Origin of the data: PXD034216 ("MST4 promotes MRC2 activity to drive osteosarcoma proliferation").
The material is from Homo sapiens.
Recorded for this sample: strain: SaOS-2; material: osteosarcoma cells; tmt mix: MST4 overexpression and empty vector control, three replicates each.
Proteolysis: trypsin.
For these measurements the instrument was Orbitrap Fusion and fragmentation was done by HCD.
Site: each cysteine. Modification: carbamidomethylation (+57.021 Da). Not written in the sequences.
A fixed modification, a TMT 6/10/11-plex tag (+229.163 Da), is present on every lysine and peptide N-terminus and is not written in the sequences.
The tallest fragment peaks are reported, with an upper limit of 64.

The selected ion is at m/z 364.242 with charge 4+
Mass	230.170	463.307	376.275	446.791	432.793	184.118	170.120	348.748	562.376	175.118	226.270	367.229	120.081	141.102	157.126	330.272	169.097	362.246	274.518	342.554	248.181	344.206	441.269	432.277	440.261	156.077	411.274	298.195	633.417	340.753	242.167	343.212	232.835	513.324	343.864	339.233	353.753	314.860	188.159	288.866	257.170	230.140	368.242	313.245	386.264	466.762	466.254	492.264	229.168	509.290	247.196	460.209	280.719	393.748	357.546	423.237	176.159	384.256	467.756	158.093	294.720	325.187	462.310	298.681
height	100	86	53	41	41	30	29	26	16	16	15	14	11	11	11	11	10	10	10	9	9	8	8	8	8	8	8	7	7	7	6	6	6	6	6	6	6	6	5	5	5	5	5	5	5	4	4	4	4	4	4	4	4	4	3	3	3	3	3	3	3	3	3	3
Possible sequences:
1) HKPAVSK (99%)
Source protein: Synaptotagmin-like protein 4 (SYTL4, Q96C24); Protein positions: 142-148; Residues whose order the peaks leave open: none
Peaks accounted for: 184.118 = b1++, 230.170 = cleaved tag, 242.167 = b2+++, 274.518 = b3+++, 298.195 = b4+++, 339.233 = a1+, 367.229 = b1+, 376.275 = y1+, 411.274 = b3++, 446.791 = b4++, 463.307 = y2+, 562.376 = y3+, 633.417 = y4+